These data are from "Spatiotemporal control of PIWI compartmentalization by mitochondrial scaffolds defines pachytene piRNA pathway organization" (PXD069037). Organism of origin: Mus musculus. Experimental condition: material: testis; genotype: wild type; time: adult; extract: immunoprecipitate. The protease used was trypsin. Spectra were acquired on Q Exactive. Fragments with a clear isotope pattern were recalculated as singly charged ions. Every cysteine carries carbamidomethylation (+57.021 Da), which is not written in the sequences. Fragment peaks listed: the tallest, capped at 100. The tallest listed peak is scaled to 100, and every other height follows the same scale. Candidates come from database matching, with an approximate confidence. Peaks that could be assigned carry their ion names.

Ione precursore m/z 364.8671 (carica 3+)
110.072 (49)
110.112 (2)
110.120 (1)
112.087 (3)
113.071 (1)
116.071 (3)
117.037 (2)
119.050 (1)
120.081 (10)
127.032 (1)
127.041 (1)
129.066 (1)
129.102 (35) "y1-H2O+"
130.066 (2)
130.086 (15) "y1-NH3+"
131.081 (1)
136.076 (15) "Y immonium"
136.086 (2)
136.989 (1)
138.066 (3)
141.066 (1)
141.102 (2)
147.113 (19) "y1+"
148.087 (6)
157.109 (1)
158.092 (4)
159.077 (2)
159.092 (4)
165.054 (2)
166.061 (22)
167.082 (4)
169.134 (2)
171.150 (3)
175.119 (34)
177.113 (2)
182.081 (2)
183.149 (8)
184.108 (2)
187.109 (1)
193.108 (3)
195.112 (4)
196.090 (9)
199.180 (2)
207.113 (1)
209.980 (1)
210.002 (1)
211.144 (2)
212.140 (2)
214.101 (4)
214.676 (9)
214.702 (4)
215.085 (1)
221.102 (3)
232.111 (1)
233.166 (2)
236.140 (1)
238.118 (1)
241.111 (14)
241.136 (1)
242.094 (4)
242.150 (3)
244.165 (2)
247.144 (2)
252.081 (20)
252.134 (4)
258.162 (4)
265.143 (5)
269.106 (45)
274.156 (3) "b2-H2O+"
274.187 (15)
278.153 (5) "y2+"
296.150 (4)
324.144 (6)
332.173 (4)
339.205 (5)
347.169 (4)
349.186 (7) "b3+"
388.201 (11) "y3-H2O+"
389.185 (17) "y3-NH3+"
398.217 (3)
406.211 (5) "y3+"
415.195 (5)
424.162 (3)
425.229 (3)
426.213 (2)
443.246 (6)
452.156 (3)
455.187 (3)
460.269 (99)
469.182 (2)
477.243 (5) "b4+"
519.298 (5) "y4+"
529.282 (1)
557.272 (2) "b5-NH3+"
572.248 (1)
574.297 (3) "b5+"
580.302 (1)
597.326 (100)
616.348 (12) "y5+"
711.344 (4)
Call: KYGQPIQMK (prob. 90%)
Mods: none
Molecular formula: C49H81N13O13S
Error: -0.3 ppm
Intensity explained: 21%
Protein's organism: Mus musculus
Order not fixed by the main ion series: K1-G3